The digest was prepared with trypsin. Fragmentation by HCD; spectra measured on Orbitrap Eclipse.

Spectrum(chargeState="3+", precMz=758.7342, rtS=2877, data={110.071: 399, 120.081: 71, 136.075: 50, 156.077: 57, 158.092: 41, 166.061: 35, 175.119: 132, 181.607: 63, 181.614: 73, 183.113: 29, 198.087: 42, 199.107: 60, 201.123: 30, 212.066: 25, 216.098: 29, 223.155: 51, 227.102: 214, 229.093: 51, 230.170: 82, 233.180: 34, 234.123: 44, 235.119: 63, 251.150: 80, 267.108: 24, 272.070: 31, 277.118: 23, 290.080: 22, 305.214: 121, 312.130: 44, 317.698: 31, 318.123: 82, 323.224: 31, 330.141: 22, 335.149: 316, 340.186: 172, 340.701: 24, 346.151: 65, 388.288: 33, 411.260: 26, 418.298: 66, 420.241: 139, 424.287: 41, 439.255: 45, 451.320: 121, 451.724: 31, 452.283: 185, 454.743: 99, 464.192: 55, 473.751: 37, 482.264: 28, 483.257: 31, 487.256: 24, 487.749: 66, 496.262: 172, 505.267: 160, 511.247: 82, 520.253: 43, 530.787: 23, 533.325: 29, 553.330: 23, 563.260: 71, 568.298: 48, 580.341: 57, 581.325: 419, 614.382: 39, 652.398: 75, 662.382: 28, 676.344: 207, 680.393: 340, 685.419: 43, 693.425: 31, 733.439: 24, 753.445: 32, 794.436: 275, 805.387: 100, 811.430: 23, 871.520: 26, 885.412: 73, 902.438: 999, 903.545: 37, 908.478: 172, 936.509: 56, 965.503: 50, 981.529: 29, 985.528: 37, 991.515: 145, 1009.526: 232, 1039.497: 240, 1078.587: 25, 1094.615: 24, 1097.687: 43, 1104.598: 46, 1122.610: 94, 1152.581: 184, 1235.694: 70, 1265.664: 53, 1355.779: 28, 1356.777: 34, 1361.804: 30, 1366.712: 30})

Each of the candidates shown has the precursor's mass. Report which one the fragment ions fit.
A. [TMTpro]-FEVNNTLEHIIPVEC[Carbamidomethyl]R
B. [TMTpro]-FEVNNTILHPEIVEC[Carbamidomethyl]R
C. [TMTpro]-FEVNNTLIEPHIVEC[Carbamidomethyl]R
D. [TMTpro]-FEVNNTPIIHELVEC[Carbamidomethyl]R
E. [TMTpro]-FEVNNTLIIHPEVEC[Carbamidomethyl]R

Answer: B
How many b and y ions does each candidate match? 14 for A, 21 for B, 18 for C, 14 for D and 17 for E.

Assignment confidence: 0.99
Identified fragments:
902.438,y7
581.325,b2
110.071,Imm-H
680.393,b3
335.149,y2
794.436,b4
1039.497,y8
1009.526,b6
227.102,int PE
676.344,y5
452.283,b1
1152.581,y9
340.186,int PEI
908.478,b5
991.515,b6-18
175.119,y1
305.214,whole tag
805.387,y6
1122.610,b7
318.123,y2-17
511.247,y8-18^2+
251.150,int LH
652.398,a3
885.412,y7-17
120.081,Imm-F
563.260,y4
1235.694,b8
235.119,int HP
199.107,int PE-28
464.192,y3
1265.664,y10
229.093,int NN
223.155,int LH-28
568.298,int PEIVE
1104.598,b7-18
439.255,int PEIV
312.130,int NNT-18
520.253,y8^2+
198.087,int NT-18
424.287,a1
158.092,y1-17
451.724,y7^2+
272.070,int EC[Carbamidomethyl]-18
1366.712,y11
981.529,a6
216.098,int NT
662.382,b3-18
1094.615,a7
553.330,a2
290.080,int EC[Carbamidomethyl]
330.141,int NNT